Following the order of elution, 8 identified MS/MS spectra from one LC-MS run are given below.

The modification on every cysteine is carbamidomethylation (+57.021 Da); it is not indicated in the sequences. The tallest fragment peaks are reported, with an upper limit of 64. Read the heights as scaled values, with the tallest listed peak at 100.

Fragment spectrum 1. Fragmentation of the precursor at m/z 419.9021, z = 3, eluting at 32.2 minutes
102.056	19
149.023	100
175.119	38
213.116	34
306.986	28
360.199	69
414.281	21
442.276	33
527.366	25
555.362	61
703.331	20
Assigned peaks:
- Imm-E, 102.056
- y1, 175.119
- y3, 360.199
- a4, 414.281
- b4, 442.276
- a5, 527.366
- b5, 555.362
- y6, 703.331
Assignment: RATLLVEDGQR
Match probability: 90%
Could also be: none in contention
Calculated monoisotopic mass: 1256.6837 Da | Explained intensity: 64% | Neutral mass: 1256.684 Da | Stretches of unproven order: R1-L4, V6-D8, G9-Q10

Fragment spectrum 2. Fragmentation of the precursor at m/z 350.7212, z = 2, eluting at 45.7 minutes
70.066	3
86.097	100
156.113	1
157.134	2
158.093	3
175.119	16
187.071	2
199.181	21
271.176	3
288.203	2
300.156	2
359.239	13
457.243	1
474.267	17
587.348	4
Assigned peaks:
- Imm-L/I, 86.097
- a2, 199.181
- y5-NH3, 457.243
- y5, 474.267
- y6, 587.348
Assignment: ILAGAQK
Match probability: 90%
Could also be: none in contention
Calculated monoisotopic mass: 699.4279 Da | Explained intensity: 76% | Neutral mass: 699.428 Da | Stretches of unproven order: A3-K7

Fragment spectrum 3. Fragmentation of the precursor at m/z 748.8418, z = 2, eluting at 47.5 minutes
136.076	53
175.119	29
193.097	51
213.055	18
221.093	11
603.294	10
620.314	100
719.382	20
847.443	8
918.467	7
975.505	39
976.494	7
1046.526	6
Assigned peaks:
- Imm-Y, 136.076
- y1, 175.119
- a2, 193.097
- b2, 221.093
- y5-NH3, 603.294
- y5, 620.314
- y6, 719.382
- y7, 847.443
- y8, 918.467
- y9, 975.505
- y10, 1046.526
Assignment: GYDDAGAQVPGYQR
Match probability: 99%
Could also be: none in contention
Calculated monoisotopic mass: 1495.6692 Da | Explained intensity: 93% | Neutral mass: 1495.669 Da | Stretches of unproven order: G1-Y2, P10-Q13

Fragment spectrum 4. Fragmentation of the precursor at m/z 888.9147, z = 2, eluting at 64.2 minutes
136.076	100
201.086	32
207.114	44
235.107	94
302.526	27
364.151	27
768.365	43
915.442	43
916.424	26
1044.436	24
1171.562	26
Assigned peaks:
- Imm-Y, 136.076
- AE internal, 201.086
- a2, 207.114
- b2, 235.107
- b3, 364.151
- y7, 768.365
- y8, 915.442
- y10, 1171.562
Assignment: YAELEQQFGSSAYQR
Match probability: 90%
Could also be: none in contention
Calculated monoisotopic mass: 1775.8115 Da | Explained intensity: 84% | Neutral mass: 1775.815 Da | Stretches of unproven order: Y1-A2, L4-E5, G9-R15

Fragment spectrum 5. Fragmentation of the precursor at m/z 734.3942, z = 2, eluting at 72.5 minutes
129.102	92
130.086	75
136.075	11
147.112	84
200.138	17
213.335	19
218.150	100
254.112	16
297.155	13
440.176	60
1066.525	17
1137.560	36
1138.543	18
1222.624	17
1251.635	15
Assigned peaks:
- y1-H2O, 129.102
- y1-NH3, 130.086
- y1, 147.112
- y2-H2O, 200.138
- y2, 218.150
- b3, 254.112
- b5, 440.176
- b10, 1066.525
- b11, 1137.560
Assignment: [Gln->pyro-Glu]-QAAADLIDREAIAK
Match probability: 90%
Could also be: none in contention
Calculated monoisotopic mass: 1466.7729 Da | Explained intensity: 84% | Neutral mass: 1466.774 Da | Stretches of unproven order: Q1-A3, A4-D5, L6-E10

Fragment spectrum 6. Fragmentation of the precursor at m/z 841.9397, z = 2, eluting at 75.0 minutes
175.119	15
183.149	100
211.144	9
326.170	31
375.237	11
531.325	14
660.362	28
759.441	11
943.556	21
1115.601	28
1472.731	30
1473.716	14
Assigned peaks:
- y1, 175.119
- a2, 183.149
- b2, 211.144
- b3, 326.170
- y3, 375.237
- y5, 531.325
- y6, 660.362
- y7, 759.441
- y9, 943.556
- y11, 1115.601
- y14, 1472.731
Assignment: PIDQNGDALVEGVSIR
Match probability: 99%
Could also be: none in contention
Calculated monoisotopic mass: 1681.8635 Da | Explained intensity: 96% | Neutral mass: 1681.865 Da | Stretches of unproven order: P1-I2, Q4-N5, G6-D7, A8-L9, G12-V13, S14-I15

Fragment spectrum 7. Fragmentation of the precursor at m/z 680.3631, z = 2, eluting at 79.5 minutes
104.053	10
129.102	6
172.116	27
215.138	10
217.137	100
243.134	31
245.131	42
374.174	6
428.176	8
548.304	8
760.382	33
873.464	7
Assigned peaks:
- Imm-M, 104.053
- y1-H2O, 129.102
- IE-CO internal, 215.138
- a2, 217.137
- IE internal, 243.134
- b2, 245.131
- PDTN internal, 428.176
- y5, 548.304
- y7, 760.382
- y8, 873.464
Assignment: MIIELPDTNVSK
Match probability: 90%
Could also be: none in contention
Calculated monoisotopic mass: 1358.7116 Da | Explained intensity: 88% | Neutral mass: 1358.712 Da | Stretches of unproven order: M1-I2, I3-E4, P6-D7, T8-K12

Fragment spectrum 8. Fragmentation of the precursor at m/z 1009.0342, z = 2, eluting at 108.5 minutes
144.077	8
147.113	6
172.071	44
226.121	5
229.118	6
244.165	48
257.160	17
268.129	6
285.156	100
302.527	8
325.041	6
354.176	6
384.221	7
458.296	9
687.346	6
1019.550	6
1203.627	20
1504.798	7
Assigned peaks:
- a2, 144.077
- y1, 147.113
- b2, 172.071
- VE internal, 229.118
- y2, 244.165
- a3, 257.160
- b3-NH3, 268.129
- b3, 285.156
- b4, 384.221
- y4, 458.296
- y11, 1203.627
- y14, 1504.798
Assignment: NGLVETSLGQAIFNDTLPK
Match probability: 90%
Could also be: none in contention
Calculated monoisotopic mass: 2016.0528 Da | Explained intensity: 88% | Neutral mass: 2016.054 Da | Stretches of unproven order: N1-G2, T6-L8, G9-D15, T16-L17

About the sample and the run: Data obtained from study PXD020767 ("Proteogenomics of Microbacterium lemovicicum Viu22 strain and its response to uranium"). Sample from Microbacterium sp. LEw-1055. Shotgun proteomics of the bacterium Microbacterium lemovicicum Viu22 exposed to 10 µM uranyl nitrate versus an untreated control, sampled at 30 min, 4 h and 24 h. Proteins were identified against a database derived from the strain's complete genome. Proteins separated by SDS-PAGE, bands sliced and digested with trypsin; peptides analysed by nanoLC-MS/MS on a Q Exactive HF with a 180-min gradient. The sample: strain: Viu22. Enzyme used for proteolysis: trypsin. Acquisition instrument: Q Exactive HF.